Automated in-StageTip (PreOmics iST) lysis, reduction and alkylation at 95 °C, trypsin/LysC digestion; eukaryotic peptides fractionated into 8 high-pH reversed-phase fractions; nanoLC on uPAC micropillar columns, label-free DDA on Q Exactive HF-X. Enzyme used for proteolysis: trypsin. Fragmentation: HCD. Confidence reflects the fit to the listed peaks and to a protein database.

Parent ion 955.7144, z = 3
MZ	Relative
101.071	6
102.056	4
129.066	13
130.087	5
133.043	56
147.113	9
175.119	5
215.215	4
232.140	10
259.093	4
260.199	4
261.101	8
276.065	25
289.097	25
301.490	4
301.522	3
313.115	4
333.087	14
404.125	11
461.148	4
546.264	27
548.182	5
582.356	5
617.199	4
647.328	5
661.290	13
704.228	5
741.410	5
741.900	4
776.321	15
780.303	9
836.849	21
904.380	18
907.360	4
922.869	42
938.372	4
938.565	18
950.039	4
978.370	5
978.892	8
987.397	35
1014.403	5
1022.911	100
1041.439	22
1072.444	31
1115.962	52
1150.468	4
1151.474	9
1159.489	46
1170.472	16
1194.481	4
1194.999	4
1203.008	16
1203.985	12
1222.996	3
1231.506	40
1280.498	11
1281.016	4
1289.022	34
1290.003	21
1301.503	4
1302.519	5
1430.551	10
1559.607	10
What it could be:
1. GAC[+57.0215]N[+0.9840]GSSSVAEGDIEEMEHQDDGQEGR - 0.99
PTMs: carbamidomethylation on C3 and deamidation on N4; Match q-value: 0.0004; Neutral mass: 2864.121 Da
Fragment ions: 101.071 [a2], 102.056 [imm. E], 129.066 [b2], 133.043 [imm. C(cam)], 175.119 [y1], 232.140 [y2], 259.093 [EE internal], 261.101 [a3], 276.065 [C[+57.0215]N[+0.9840] internal], 289.097 [b3], 333.087 [C[+57.0215]N[+0.9840]G internal], 404.125 [b4], 461.148 [b5], 546.264 [y5], 548.182 [b6], 617.199 [b7-H2O], 661.290 [y6], 704.228 [b8-H2O], 776.321 [y7], 780.303 [y13²⁺], 836.849 [y14²⁺], 904.380 [y8], 922.869 [y16²⁺], 950.039 [p-NH3³⁺], 978.892 [y17-NH3²⁺], 987.397 [y17²⁺], 1014.403 [y18-NH3²⁺], 1022.911 [y18²⁺], 1041.439 [y9], 1072.444 [y19²⁺], 1115.962 [y20²⁺], 1150.468 [y21-H2O²⁺], 1159.489 [y21²⁺], 1170.472 [y10], 1194.481 [y22-NH3²⁺], 1203.008 [y22²⁺], 1222.996 [y23-NH3²⁺], 1231.506 [y23²⁺], 1280.498 [y24-NH3²⁺], 1289.022 [y24²⁺], 1301.503 [y11], 1430.551 [y12], 1559.607 [y13]